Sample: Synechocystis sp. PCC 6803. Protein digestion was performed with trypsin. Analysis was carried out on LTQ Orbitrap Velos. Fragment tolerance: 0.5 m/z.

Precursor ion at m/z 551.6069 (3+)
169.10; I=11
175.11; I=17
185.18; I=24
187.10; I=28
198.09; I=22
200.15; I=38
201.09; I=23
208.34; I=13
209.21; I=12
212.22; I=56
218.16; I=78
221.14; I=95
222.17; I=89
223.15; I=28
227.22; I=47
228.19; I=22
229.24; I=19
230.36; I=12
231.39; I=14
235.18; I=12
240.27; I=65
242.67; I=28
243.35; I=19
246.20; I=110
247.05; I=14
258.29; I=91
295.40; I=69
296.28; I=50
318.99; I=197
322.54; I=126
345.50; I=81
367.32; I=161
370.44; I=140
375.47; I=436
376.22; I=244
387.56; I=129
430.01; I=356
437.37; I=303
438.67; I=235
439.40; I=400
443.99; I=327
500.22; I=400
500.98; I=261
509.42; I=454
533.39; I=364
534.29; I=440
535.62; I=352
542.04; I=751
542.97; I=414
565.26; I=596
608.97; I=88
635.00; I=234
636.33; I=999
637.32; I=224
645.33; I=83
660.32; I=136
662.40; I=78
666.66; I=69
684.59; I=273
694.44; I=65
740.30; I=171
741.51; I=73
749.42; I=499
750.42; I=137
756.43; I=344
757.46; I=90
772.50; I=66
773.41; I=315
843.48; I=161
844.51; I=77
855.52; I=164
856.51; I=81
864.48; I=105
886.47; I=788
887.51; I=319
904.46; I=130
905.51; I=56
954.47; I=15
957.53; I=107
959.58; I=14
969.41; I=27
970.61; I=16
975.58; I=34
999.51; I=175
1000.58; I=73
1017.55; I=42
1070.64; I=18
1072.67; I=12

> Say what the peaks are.
437.37 → y3 +DM[Oxidation]R
565.26 → y4 +Q
636.33 → y5 +A
318.99 → y5++
749.42 → y6 +L
375.47 → y6++
959.58 → y8 +PI
635.00 → y11++ +GHD
684.59 → y12++ +V
187.10 → b2 +EG
694.44 → b7
904.46 → b9 +PI
1017.55 → b10 +L
509.42 → b10++
608.97 → b12++ +AQ
666.66 → b13++ +D
740.30 → b14++ +M[Oxidation]
367.32 → b4-H2O
443.99 → b9-H2O++
999.51 → b10-H2O
258.29 → a3
637.32 → y5 isotope
750.42 → y6 isotope
905.51 → b9 isotope
1000.58 → b10-H2O isotope

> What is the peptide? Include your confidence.
EGVVGHDPILAQDM[Oxidation]R
Est. probability: 0.99
Also possible: none in contention